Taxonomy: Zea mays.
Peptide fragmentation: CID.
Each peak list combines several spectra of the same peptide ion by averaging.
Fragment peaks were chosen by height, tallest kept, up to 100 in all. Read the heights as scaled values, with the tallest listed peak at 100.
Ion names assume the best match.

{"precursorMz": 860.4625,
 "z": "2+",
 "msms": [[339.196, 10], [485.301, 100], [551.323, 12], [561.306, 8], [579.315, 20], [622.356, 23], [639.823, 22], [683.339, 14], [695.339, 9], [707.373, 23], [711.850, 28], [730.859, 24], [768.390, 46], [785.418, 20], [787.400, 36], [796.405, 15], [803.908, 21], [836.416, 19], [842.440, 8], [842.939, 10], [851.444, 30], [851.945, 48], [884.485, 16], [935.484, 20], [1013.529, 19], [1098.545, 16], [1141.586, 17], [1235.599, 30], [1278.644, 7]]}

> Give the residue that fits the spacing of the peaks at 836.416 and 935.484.
Spacing 99.068 -> valine (V), residue mass 99.068.

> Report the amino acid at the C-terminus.
Lysine, symbol K.

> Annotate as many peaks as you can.
internal PGAL at 339.196, y5 at 485.301, a6 at 551.323, b6-18 at 561.306, b6 at 579.315, y6 at 622.356, y11^2 at 639.823, y12^2 at 683.339, b13^2 at 695.339, b7 at 707.373, y13^2 at 711.850, b14^2 at 730.859, y14^2 at 768.390, y7 at 785.418, b15^2 at 787.400, y15^2 at 803.908, b8 at 836.416, precursor-18^2 at 851.444, precursor-17^2 at 851.945, y8 at 884.485, b9 at 935.484, y9 at 1013.529, b10 at 1098.545, y10 at 1141.586, b11 at 1235.599, y11 at 1278.644

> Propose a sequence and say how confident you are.
IALGSHQEVYHPGALK
P(correct): 0.99

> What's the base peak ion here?
The peak at m/z 485.301 comes from y5, that is, the last 5 residues (PGALK), charge 1+.

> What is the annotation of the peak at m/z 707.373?
m/z: 707.373 | Ion: b7 | Description: the first 7 residues (IALGSHQ), charge 1+